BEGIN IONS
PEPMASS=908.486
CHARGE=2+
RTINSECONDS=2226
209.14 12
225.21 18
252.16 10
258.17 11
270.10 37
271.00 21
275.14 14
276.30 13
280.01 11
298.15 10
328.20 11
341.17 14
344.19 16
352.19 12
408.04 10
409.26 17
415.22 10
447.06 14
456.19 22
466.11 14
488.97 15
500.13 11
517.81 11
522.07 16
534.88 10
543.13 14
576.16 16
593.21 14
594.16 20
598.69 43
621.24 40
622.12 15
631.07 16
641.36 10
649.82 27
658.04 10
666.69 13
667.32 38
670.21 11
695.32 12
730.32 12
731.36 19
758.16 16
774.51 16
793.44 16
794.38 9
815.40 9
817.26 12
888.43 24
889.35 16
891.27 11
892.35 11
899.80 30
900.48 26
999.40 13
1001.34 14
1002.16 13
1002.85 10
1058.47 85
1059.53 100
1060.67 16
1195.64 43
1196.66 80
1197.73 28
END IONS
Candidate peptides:
1. GVLVDHHGIANTLQWR | 99%
PTMs: none
Cleavages seen: 7 of 15
Measured neutral mass: 1814.957 Da
Residues the ladder does not order: G1-L3, V4-D5, N11-R16
Assignments: 817.26 y(6); 888.43 y(7); 1001.34 y(8); 1058.47 y(9); 1195.64 y(10); 667.32 y(11) 2+; 270.10 b(3); 621.24 b(6); 815.40 b(8); 999.40 b(10); 252.16 b(3)-H2O; 466.11 b(5)-H2O; 341.17 a(4); 456.19 a(5); 593.21 a(6); 730.32 a(7); 622.12 b(6) M+1; 889.35 y(7) M+1

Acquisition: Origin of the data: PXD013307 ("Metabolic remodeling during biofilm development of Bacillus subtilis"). The sample is from Bacillus subtilis subsp. subtilis NCIB 3610 = ATCC 6051 = DSM 10. Conditions of this sample: strain: NCIB 3610; material: pellicle biofilm cells; time: 28 h. The protease here was trypsin. Tandem mass spectra were obtained by HCD. Fragment m/z values are accurate only to about 0.5.